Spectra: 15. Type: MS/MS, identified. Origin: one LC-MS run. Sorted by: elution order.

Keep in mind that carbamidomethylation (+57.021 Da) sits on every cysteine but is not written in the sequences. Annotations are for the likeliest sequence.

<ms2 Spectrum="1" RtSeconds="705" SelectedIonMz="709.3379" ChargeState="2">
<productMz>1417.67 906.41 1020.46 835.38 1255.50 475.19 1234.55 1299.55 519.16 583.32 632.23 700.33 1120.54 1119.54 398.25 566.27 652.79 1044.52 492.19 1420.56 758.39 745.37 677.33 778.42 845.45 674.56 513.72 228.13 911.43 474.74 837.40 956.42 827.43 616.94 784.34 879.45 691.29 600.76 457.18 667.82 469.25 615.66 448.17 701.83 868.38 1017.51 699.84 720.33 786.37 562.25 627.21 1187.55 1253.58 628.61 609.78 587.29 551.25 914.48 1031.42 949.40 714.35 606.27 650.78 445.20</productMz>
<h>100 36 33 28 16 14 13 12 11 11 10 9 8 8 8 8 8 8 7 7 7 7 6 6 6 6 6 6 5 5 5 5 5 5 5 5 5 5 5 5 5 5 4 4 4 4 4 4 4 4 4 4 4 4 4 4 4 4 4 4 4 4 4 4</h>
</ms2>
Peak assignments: 835.38 [y(9)], 906.41 [y(10) +A], 1020.46 [y(11) +N], 1119.54 [y(12) +V], 398.25 [b(4)], 583.32 [b(6) +NA], 445.20 [y(10)-NH3(2+)], 879.45 [b(10)-H2O], 1120.54 [y(12) 13C]
Peptide call: ALNVNAGGAEGM(ox)AAR (probable)
Monoisotopic mass: 1416.6780 Da; Precursor mass error: -11.8 ppm; Share of listed intensity explained: 25%; Precursor neutral mass: 1416.661 Da

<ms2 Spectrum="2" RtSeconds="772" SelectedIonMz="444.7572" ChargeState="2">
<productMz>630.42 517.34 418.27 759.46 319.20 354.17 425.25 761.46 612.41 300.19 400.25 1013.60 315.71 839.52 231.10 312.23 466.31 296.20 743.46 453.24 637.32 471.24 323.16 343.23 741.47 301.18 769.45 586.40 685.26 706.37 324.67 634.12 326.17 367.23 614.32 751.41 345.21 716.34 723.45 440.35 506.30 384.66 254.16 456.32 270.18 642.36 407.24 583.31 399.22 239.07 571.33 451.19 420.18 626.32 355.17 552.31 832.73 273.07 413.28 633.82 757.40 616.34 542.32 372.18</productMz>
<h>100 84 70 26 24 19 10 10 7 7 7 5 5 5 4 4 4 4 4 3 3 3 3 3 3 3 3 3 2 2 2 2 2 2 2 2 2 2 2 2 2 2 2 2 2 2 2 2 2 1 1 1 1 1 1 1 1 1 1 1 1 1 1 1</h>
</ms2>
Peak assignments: 319.20 [y(3) +TAK], 418.27 [y(4) +V], 517.34 [y(5) +V], 630.42 [y(6) +L], 315.71 [y(6)(2+)], 759.46 [y(7) +E], 372.18 [b(3) +EEL], 471.24 [b(4) +V], 400.25 [y(4)-H2O], 612.41 [y(6)-H2O], 354.17 [b(3)-H2O], 453.24 [b(4)-H2O], 552.31 [b(5)-H2O], 231.10 [a(2)], 300.19 [internal VVT], 312.23 [internal LVV], 413.28 [internal LVVT]
Peptide call: EELVVTAK (confident)
Monoisotopic mass: 887.4964 Da; Precursor mass error: +3.9 ppm; Share of listed intensity explained: 76%; Precursor neutral mass: 887.500 Da

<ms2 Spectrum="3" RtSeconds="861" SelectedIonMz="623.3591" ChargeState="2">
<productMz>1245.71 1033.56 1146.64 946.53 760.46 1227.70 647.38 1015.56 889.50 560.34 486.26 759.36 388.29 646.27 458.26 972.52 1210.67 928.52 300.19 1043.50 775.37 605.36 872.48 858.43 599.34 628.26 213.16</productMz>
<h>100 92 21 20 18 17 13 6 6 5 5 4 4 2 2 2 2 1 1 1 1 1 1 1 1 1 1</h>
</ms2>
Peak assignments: 388.29 [y(3) +LKK], 560.34 [y(5) +GD], 647.38 [y(6) +S], 760.46 [y(7) +L], 889.50 [y(8) +E], 946.53 [y(9) +G], 1033.56 [y(10) +S], 1146.64 [y(11) +L], 300.19 [b(3) +VLS], 486.26 [b(5) +GE], 599.34 [b(6) +L], 858.43 [b(9) +SGD], 872.48 [y(8)-NH3], 928.52 [y(9)-H2O], 1015.56 [y(10)-H2O], 458.26 [a(5)], 1245.71 [p]
Peptide call: VLSGELSGDLKK (confident)
Monoisotopic mass: 1244.6976 Da; Precursor mass error: +4.8 ppm; Share of listed intensity explained: 90%; Precursor neutral mass: 1244.704 Da

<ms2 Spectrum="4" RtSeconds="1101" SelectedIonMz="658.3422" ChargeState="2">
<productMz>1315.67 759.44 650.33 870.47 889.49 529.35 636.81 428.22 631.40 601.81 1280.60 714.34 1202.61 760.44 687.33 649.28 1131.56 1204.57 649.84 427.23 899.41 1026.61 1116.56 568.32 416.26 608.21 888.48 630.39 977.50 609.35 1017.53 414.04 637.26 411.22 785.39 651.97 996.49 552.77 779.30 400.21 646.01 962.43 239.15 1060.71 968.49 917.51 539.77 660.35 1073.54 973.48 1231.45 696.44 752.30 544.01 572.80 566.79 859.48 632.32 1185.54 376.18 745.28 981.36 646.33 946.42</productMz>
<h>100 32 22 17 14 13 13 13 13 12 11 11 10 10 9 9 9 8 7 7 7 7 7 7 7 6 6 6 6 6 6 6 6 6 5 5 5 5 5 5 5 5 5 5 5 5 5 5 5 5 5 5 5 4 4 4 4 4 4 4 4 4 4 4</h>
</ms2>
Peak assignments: 416.26 [y(3) +IQR], 529.35 [y(4) +L], 630.39 [y(5) +T], 759.44 [y(6) +E], 888.48 [y(7) +E], 1017.53 [y(8) +E], 1131.56 [y(9) +N], 1202.61 [y(10) +A], 601.81 [y(10)(2+)], 870.47 [y(7)-H2O], 996.49 [b(9)-NH3], 649.84 [p-NH3(2+)]
Peptide call: IANEEETLIQR (probable)
Monoisotopic mass: 1314.6779 Da; Precursor mass error: -6.1 ppm; Share of listed intensity explained: 23%; Protein match: Cell 5A endo-1 (AM587_10010228, W2LA82); Precursor neutral mass: 1314.670 Da

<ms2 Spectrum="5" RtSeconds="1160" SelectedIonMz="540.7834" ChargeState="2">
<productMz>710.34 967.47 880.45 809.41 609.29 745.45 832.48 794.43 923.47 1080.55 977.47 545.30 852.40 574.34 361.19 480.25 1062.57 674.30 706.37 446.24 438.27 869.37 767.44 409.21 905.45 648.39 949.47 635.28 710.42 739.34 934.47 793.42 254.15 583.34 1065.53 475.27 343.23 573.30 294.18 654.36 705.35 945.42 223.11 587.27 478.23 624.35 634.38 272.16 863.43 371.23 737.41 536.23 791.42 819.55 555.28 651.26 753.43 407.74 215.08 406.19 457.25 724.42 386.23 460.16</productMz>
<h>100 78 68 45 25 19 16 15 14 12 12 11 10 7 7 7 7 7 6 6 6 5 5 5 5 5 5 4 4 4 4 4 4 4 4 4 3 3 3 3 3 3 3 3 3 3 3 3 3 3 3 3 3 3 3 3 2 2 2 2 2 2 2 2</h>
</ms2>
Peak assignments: 294.18 [y(2) +FK], 409.21 [y(3) +D], 480.25 [y(4) +A], 609.29 [y(5) +E], 710.34 [y(6) +T], 809.41 [y(7) +V], 880.45 [y(8) +A], 967.47 [y(9) +S], 272.16 [b(3) +LSA], 371.23 [b(4) +V], 949.47 [y(9)-H2O], 254.15 [b(3)-H2O], 654.36 [b(7)-H2O]
Peptide call: LSAVTEADFK (confident)
Monoisotopic mass: 1079.5499 Da; Precursor mass error: +2.2 ppm; Share of listed intensity explained: 56%; Precursor neutral mass: 1079.552 Da

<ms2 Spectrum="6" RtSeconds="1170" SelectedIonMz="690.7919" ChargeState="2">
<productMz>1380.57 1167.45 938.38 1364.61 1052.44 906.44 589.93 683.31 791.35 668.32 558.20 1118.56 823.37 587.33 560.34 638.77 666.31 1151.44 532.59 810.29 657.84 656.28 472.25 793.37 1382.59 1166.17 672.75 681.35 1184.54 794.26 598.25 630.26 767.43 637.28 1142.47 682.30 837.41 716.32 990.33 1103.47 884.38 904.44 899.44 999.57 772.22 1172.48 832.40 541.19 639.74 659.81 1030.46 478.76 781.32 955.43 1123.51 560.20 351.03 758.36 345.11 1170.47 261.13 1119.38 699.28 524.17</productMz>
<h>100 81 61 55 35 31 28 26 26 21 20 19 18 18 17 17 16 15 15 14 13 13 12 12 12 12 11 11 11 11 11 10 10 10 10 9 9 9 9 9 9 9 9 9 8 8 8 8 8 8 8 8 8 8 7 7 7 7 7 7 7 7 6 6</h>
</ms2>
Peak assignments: 637.28 [y(5)], 823.37 [y(6) +W], 938.38 [y(7) +D], 1052.44 [y(8) +N], 1167.45 [y(9) +D], 541.19 [b(5)-NH3], 1170.47 [b(10)-CH4SO], 1380.57 [p]
Peptide call: NVDNDWM(ox)DEVK (confident)
Monoisotopic mass: 1379.5663 Da; Precursor mass error: +2.1 ppm; Share of listed intensity explained: 31%; Protein match: Elicitin protein SOL2C-D-E (AM587_10014424, W2GDH4); Precursor neutral mass: 1379.569 Da

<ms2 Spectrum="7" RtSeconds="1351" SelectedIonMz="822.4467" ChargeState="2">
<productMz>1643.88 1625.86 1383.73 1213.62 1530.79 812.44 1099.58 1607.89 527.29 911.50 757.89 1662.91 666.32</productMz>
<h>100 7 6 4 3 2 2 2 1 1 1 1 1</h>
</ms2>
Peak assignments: 527.29 [y(4)], 812.44 [y(7) +GID], 911.50 [y(8) +V], 1099.58 [y(10) +ST], 1213.62 [y(11) +N], 1383.73 [y(13) +GI], 1530.79 [y(14) +F], 1643.88 [p]
Peptide call: IFGINSTVGIDDHKK (probable)
Monoisotopic mass: 1642.8679 Da; Precursor mass error: +6.7 ppm; Share of listed intensity explained: 91%; Protein match: ORM1 protein 2 (AM587_10015394, W2L589); Precursor neutral mass: 1642.879 Da

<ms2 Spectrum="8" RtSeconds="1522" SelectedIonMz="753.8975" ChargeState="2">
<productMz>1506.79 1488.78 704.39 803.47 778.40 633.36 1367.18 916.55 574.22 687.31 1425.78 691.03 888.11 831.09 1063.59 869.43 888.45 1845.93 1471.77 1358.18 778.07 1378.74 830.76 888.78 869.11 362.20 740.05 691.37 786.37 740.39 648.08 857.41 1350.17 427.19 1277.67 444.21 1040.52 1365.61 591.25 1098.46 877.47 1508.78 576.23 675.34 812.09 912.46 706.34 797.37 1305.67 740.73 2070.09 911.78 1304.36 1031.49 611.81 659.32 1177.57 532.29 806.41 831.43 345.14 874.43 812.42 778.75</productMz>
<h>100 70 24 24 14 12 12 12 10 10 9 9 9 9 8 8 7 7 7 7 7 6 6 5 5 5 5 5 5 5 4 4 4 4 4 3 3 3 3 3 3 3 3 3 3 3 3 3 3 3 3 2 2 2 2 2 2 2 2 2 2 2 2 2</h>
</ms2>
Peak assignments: 362.20 [y(3) +TNK], 633.36 [y(6) +GTL], 704.39 [y(7) +A], 803.47 [y(8) +V], 916.55 [y(9) +I], 1063.59 [y(10) +M(ox)], 532.29 [y(10)(2+)], 1277.67 [y(12) +DV], 1378.74 [y(13) +T], 345.14 [b(3) +QTD], 444.21 [b(4) +V], 591.25 [b(5) +M(ox)], 874.43 [b(8) +IVA], 427.19 [b(4)-NH3], 574.22 [b(5)-NH3], 687.31 [b(6)-NH3], 786.37 [b(7)-NH3], 857.41 [b(8)-NH3], 1506.79 [p]
Peptide call: QTDVM(ox)IVAGTLTNK (confident)
Monoisotopic mass: 1505.7759 Da; Precursor mass error: +3.0 ppm; Share of listed intensity explained: 47%; Precursor neutral mass: 1505.780 Da

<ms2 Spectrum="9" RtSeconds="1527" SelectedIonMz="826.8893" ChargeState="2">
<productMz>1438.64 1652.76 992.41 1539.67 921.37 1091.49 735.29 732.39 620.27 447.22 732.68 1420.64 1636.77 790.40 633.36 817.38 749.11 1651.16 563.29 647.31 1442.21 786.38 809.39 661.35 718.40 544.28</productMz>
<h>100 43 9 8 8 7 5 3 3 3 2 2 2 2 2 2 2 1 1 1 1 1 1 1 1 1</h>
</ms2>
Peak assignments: 620.27 [y(5)], 735.29 [y(6) +D], 921.37 [y(7) +W], 992.41 [y(8) +A], 1091.49 [y(9) +V], 1438.64 [y(12) +PSY], 1539.67 [y(13) +T], 661.35 [b(6)], 732.39 [b(7) +A], 544.28 [b(5)-H2O], 633.36 [a(6)], 1652.76 [p], 447.22 [internal PSYV]
Peptide call: ITPSYVAWDSNDER (confident)
Monoisotopic mass: 1651.7478 Da; Precursor mass error: +9.8 ppm; Share of listed intensity explained: 91%; Precursor neutral mass: 1651.764 Da

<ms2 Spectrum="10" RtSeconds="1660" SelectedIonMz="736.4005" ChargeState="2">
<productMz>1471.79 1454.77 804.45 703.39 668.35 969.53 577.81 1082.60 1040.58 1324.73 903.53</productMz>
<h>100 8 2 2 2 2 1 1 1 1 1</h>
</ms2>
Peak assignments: 703.39 [y(6)], 804.45 [y(7) +T], 903.53 [y(8) +V], 1040.58 [y(9) +H], 577.81 [y(10)(2+) +N], 1324.73 [y(12) +GL], 668.35 [b(6)], 969.53 [b(9) +TSL], 1082.60 [b(10) +I], 1471.79 [p]
Peptide call: FGLNHVTSLIENK (probable)
Monoisotopic mass: 1470.7831 Da; Precursor mass error: +2.3 ppm; Share of listed intensity explained: 94%; Precursor neutral mass: 1470.786 Da

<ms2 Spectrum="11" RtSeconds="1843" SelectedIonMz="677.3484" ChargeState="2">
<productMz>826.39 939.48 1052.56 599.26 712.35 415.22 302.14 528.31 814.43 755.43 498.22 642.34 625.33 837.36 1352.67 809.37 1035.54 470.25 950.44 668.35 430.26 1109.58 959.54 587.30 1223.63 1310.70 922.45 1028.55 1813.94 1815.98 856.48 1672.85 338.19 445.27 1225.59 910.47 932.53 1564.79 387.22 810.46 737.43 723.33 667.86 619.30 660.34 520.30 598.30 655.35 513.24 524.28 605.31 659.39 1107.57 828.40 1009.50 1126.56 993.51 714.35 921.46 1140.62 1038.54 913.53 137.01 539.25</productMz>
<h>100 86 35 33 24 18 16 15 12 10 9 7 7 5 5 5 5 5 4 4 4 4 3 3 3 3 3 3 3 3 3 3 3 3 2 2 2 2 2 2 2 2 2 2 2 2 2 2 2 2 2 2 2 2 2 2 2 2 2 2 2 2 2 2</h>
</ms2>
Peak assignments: 338.19 [y(2) +YR], 498.22 [y(3) +C], 599.26 [y(4) +T], 712.35 [y(5) +L], 826.39 [y(6) +N], 939.48 [y(7) +I], 1052.56 [y(8) +I], 302.14 [b(3) +SDV], 415.22 [b(4) +I], 528.31 [b(5) +I], 642.34 [b(6) +N], 755.43 [b(7) +L], 856.48 [b(8) +T], 809.37 [y(6)-NH3], 921.46 [y(7)-H2O], 922.45 [y(7)-NH3], 1035.54 [y(8)-NH3], 625.33 [b(6)-NH3], 668.35 [p-H2O(2+)]
Peptide call: SDVIINLTCYR (confident)
Monoisotopic mass: 1352.6758 Da; Precursor mass error: +4.7 ppm; Share of listed intensity explained: 76%; Precursor neutral mass: 1352.682 Da

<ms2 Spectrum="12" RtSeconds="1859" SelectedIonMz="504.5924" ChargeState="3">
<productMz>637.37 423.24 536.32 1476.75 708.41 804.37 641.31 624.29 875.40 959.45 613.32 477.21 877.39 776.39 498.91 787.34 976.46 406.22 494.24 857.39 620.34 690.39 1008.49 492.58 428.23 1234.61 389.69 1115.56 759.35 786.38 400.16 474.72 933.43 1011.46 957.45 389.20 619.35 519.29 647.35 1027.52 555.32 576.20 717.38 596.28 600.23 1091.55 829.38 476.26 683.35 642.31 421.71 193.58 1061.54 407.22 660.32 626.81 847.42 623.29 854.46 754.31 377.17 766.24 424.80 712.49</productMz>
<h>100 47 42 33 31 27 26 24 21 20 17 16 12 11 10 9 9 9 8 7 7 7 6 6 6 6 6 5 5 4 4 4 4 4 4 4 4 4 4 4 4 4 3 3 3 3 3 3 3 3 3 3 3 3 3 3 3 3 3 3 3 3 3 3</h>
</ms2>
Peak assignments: 423.24 [y(3) +FTR], 536.32 [y(4) +I], 637.37 [y(5) +T], 708.41 [y(6) +A], 494.24 [b(4)], 641.31 [b(5) +F], 804.37 [b(6) +Y], 875.40 [b(7) +A], 976.46 [b(8) +T], 519.29 [y(4)-NH3], 619.35 [y(5)-H2O], 620.34 [y(5)-NH3], 690.39 [y(6)-H2O], 854.46 [y(7)-NH3], 1115.56 [y(9)-H2O], 626.81 [y(10)-H2O(2+)], 683.35 [y(11)-H2O(2+)], 477.21 [b(4)-NH3], 623.29 [b(5)-H2O], 624.29 [b(5)-NH3], 787.34 [b(6)-NH3], 857.39 [b(7)-H2O], 660.32 [b(11)-H2O(2+)], 613.32 [a(5)], 847.42 [a(7)], 498.91 [p-NH3(3+)], 400.16 [internal HDF]
Peptide call: QLHDFYATIFTR (confident)
Monoisotopic mass: 1510.7569 Da; Precursor mass error: -1.0 ppm; Share of listed intensity explained: 68%; Precursor neutral mass: 1510.755 Da

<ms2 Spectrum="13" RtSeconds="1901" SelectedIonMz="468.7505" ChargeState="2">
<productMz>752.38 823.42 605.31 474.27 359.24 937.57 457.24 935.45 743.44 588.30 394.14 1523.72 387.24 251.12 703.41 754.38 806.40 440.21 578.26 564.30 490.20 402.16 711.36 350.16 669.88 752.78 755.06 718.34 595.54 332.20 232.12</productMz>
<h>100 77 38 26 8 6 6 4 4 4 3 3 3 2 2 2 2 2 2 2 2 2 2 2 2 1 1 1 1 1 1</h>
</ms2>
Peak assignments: 359.24 [y(3) +ALR], 474.27 [y(4) +D], 605.31 [y(5) +M], 752.38 [y(6) +F], 823.42 [y(7) +A], 332.20 [b(3) +LAF], 578.26 [b(5) +MD], 457.24 [y(4)-NH3], 394.14 [internal FMD]
Peptide call: LAFMDALR (confident)
Monoisotopic mass: 935.4899 Da; Precursor mass error: -3.7 ppm; Share of listed intensity explained: 84%; Precursor neutral mass: 935.486 Da

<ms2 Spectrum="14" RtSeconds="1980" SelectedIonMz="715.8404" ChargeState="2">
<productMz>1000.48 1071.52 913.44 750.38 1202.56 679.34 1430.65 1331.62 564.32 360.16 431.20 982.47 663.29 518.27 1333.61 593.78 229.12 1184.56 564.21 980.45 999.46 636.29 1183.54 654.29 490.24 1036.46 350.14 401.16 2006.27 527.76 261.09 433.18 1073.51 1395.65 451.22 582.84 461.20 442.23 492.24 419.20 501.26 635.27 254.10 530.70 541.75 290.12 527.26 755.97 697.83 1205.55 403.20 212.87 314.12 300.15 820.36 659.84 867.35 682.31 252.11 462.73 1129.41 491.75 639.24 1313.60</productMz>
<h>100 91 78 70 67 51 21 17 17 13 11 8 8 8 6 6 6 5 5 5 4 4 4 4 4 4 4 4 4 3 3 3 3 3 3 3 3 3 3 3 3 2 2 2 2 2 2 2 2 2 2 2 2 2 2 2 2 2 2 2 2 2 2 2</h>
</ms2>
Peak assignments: 451.22 [y(3) +FER], 564.32 [y(4) +L], 679.34 [y(5) +D], 750.38 [y(6) +A], 913.44 [y(7) +Y], 1000.48 [y(8) +S], 1071.52 [y(9) +A], 1202.56 [y(10) +M], 229.12 [b(2) +VE], 360.16 [b(3) +M], 431.20 [b(4) +A], 867.35 [b(8)], 980.45 [b(9) +L], 982.47 [y(8)-H2O], 527.26 [y(9)-H2O(2+)], 527.76 [y(9)-NH3(2+)], 1184.56 [y(10)-H2O], 1313.60 [y(11)-H2O], 663.29 [b(6)-H2O], 403.20 [a(4)], 290.12 [internal MAS], 300.15 [internal ADL]
Peptide call: VEMASYADLFER (confident)
Monoisotopic mass: 1429.6548 Da; Precursor mass error: +8.0 ppm; Share of listed intensity explained: 77%; Protein match: Mitochondrial import inner membrane translocase subunit (AM587_10005682, W2M6H5); Precursor neutral mass: 1429.666 Da

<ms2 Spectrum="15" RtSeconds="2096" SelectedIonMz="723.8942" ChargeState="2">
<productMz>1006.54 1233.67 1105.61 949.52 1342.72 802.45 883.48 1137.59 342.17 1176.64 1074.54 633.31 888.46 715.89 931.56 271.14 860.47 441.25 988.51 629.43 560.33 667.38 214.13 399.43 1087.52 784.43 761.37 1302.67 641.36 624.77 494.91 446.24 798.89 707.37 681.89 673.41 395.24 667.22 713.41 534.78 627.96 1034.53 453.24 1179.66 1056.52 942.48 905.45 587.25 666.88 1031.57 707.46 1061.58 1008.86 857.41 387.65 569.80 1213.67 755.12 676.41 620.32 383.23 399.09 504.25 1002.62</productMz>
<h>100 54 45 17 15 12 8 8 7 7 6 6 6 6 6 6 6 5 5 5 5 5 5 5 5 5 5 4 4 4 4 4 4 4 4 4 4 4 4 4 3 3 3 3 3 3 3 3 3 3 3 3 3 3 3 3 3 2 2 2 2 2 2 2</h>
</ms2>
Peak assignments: 560.33 [y(4)], 673.41 [y(5) +L], 802.45 [y(6) +E], 949.52 [y(7) +F], 1006.54 [y(8) +G], 1105.61 [y(9) +V], 1176.64 [y(10) +A], 1233.67 [y(11) +G], 666.88 [y(12)(2+) +V], 271.14 [b(3) +NVG], 342.17 [b(4) +A], 441.25 [b(5) +V], 784.43 [y(6)-H2O], 988.51 [y(8)-H2O], 1056.52 [b(10)-NH3]
Peptide call: NVGAVGFELWQVK (confident)
Monoisotopic mass: 1445.7667 Da; Precursor mass error: +4.9 ppm; Share of listed intensity explained: 58%; Precursor neutral mass: 1445.774 Da

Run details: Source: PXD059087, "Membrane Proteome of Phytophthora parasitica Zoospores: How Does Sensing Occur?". The sample material stems from Phytophthora nicotianae. Sample details: material: zoospore flagella membrane fraction; time: zoospore stage; medium: V8 liquid medium, then 2% water agar for 7 days, zoospores released in water; extract: membrane-enriched (Mem-PER), SDS-PAGE gel band in-gel tryptic digest. Peptides were generated by digestion with trypsin. Spectra from timsTOF Pro.